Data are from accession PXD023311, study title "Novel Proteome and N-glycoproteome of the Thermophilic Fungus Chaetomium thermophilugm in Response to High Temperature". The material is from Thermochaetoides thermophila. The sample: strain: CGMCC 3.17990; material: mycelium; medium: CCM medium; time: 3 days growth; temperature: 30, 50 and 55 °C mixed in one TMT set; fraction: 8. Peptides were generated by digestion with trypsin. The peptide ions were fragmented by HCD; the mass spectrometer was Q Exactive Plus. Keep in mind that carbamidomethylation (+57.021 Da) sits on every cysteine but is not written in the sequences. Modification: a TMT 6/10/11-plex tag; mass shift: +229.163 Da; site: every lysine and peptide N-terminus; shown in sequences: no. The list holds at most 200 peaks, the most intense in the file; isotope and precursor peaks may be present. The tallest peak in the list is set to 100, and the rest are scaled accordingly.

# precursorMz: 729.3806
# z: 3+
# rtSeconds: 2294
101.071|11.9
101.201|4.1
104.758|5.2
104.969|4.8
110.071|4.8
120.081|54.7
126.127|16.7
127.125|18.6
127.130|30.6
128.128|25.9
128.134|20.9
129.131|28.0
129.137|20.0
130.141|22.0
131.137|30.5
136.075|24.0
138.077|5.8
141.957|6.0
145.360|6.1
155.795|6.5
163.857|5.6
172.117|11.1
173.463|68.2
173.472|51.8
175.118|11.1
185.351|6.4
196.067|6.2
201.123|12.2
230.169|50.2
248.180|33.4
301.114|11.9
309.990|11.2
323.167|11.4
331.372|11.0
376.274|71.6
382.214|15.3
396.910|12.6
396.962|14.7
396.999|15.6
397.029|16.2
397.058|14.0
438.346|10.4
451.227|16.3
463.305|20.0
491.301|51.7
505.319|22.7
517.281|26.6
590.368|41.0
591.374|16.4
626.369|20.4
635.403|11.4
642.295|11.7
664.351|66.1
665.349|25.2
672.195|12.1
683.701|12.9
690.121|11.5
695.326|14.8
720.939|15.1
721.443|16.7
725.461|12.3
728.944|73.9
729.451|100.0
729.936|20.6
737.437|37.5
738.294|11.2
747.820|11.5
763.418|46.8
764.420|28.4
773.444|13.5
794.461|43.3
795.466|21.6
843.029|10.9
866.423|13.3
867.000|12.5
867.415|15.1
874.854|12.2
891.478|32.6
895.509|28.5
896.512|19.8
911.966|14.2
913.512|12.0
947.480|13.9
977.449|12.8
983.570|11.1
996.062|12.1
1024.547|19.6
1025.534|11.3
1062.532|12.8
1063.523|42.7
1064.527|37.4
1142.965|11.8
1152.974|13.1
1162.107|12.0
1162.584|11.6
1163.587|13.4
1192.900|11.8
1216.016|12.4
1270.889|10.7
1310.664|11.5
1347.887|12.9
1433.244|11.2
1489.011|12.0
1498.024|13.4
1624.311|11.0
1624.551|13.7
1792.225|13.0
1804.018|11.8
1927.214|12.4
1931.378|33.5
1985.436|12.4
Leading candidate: SEAFVQGDVETGFVDK 99%
From protein: Acetyl-CoA hydrolase (CTHT_0015140, G0S1X1)
Residues: 1129-1144
Fragment ions:
| m/z | ion |
|---|---|
| 101.071 | Imm-Q |
| 120.081 | Imm-F |
| 126.127 | tag reporter |
| 127.125 | tag reporter |
| 127.130 | tag reporter |
| 128.128 | tag reporter |
| 128.134 | tag reporter |
| 129.131 | tag reporter |
| 129.137 | tag reporter |
| 130.141 | tag reporter |
| 131.137 | tag reporter |
| 230.169 | cleaved tag |
| 301.114 | int(QGD) |
| 376.274 | y1 |
| 491.301 | y2 |
| 517.281 | b3 |
| 590.368 | y3 |
| 591.374 | y3 iso1 |
| 664.351 | b4 |
| 665.349 | b4 iso1 |
| 737.437 | y4 |
| 763.418 | b5 |
| 764.420 | b5 iso1 |
| 794.461 | y5 |
| 795.466 | y5 iso1 |
| 891.478 | b6 |
| 895.509 | y6 |
| 896.512 | y6 iso1 |
| 1024.547 | y7 |
| 1063.523 | b8 |
| 1064.527 | b8 iso1 |
| 1162.584 | b9 |
| 1163.587 | b9 iso1 |